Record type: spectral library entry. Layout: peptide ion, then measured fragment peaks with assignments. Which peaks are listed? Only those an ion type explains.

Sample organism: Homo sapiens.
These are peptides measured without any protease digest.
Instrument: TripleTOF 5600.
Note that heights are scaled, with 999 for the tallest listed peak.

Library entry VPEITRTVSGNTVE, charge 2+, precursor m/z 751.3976
326.173: 467 [b3]
439.245: 248 [b4]
606.265: 252 [y6]
619.333: 729 [b12-H2O++]
628.326: 338 [b12++]
668.868: 213 [b13-H2O++]
677.871: 257 [b13++]
696.406: 258 [b6]
698.392: 297 [internal-PEITRT]
701.879: 259 [y13++]
797.445: 486 [b7]
896.498: 459 [b8]
983.546: 604 [b9]
1063.540: 479 [y10]
1176.635: 390 [y11]
1237.680: 693 [b12-H2O]
1255.675: 999 [b12]
1305.674: 453 [y12]
1402.730: 515 [y13]
Estimated confidence: confident, 99%

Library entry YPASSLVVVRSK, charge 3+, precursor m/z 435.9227
136.073: 617 [immonium Y]
381.570: 263 [y11+++]
489.312: 284 [y4]
571.838: 459 [y11++]
588.376: 483 [y5]
619.315: 512 [b6]
687.446: 237 [y6]
800.545: 244 [y7]
974.606: 382 [y9]
1045.632: 999 [y10]
1142.688: 398 [y11]
Estimated confidence: confident, 99%